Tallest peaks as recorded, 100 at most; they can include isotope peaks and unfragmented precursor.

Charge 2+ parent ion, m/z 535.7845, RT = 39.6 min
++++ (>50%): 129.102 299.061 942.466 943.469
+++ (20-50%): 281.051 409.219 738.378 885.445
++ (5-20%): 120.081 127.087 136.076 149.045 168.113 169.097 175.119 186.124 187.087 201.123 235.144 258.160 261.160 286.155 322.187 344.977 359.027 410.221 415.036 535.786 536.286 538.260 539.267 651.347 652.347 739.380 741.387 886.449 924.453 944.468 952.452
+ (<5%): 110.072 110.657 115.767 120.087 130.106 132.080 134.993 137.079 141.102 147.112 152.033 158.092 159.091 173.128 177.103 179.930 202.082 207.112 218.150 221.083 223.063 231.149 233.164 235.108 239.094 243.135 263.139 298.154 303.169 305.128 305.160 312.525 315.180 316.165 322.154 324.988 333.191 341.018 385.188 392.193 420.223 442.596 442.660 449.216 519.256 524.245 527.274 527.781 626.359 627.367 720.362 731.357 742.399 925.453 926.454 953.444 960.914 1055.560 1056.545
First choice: KGFSLESFR
Match probability: 0.99
Not ruled out: none
PTMs: none; Cleavages seen: 8 of 8; Protein match: Kinetochore-associated protein DSN1 homolog (DSN1, Q9H410); Organism: Homo sapiens; Precursor neutral mass: 1069.554 Da; Order not fixed by the main ion series: none
Ion assignments:
175.119  y1 +R
322.187  y2 +F
409.219  y3 +S
538.260  y4 +E
651.347  y5 +L
738.378  y6 +S
885.445  y7 +F
942.466  y8 +G
186.124  b2 +KG
333.191  b3 +F
420.223  b4 +S
158.092  y1-NH3
305.160  y2-NH3
392.193  y3-NH3
720.362  y6-H2O
924.453  y8-H2O
168.113  b2-H2O
169.097  b2-NH3
315.180  b3-H2O
316.165  b3-NH3
527.274  precursor-NH3++
535.786  precursor++
173.128  int SL-CO
201.123  int SL
207.112  int FS-CO
235.108  int FS
243.135  int LE
120.081  immonium F
410.221  y3 isotope
536.286  precursor++ isotope
539.267  y4 isotope
652.347  y5 isotope
739.380  y6 isotope
886.449  y7 isotope
925.453  y8-H2O isotope
926.454  y8-H2O 2nd isotope
943.469  y8 isotope
944.468  y8 2nd isotope

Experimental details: This one is from Homo sapiens. The data were collected using HCD fragmentation.